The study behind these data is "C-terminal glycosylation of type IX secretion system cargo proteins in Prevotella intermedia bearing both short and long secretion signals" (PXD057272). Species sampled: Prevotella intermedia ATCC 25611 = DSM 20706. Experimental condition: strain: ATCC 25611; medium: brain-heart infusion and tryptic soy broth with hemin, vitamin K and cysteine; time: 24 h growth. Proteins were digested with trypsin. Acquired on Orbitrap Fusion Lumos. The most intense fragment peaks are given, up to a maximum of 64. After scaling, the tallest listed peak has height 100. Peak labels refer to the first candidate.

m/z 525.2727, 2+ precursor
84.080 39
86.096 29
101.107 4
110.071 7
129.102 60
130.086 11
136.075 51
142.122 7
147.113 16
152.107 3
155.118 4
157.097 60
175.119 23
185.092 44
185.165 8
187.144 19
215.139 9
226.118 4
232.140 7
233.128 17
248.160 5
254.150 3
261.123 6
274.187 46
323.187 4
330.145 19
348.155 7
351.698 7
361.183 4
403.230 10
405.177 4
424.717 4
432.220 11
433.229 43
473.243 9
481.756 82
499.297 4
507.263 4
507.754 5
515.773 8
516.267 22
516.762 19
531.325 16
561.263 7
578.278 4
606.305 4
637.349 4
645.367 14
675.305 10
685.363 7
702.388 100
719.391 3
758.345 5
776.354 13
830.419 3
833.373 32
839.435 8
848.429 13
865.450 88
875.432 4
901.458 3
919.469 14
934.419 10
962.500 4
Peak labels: [(702.388, "y(6)"), (865.450, "y(7)"), (481.756, "y(8)(2+)"), (157.097, "a(2)"), (136.075, "immonium Y"), (274.187, "y(2)"), (185.092, "b(2)"), (433.229, "y(7)(2+)"), (84.080, "immonium K-NH3"), (175.119, "y(1)"), (516.267, "parent-H2O(2+)"), (516.762, "parent-NH3(2+)"), (330.145, "b(3)-H2O"), (233.128, "internal PY-CO"), (531.325, "y(4)"), (645.367, "y(5)"), (776.354, "b(7)"), (848.429, "y(7)-NH3"), (403.230, "y(3)"), (473.243, "y(8)-NH3(2+)"), (685.363, "y(6)-NH3"), (351.698, "y(6)(2+)"), (348.155, "b(3)"), (261.123, "internal PY"), (758.345, "b(7)-H2O"), (875.432, "b(8)"), (323.187, "y(5)(2+)"), (405.177, "b(4)"), (424.717, "y(7)-NH3(2+)"), (101.107, "immonium K"), (962.500, "y(8)")]
ID: SPYGNKEVR
How sure: confident, 99%
Molecular formula: C45H72N14O15
Error: +0.7 ppm
Matched intensity: 70%
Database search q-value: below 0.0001
Measured neutral mass: 1048.531 Da
Residues the ladder does not order: none
Probable co-eluting peptide: LTGTNEAEGR [z=2] - b(2) 215.139, y(2) 232.140, y(3) 361.183, y(4) 432.220, y(5) 561.263, y(6) 675.305, y(8) 833.373, y(9) 934.419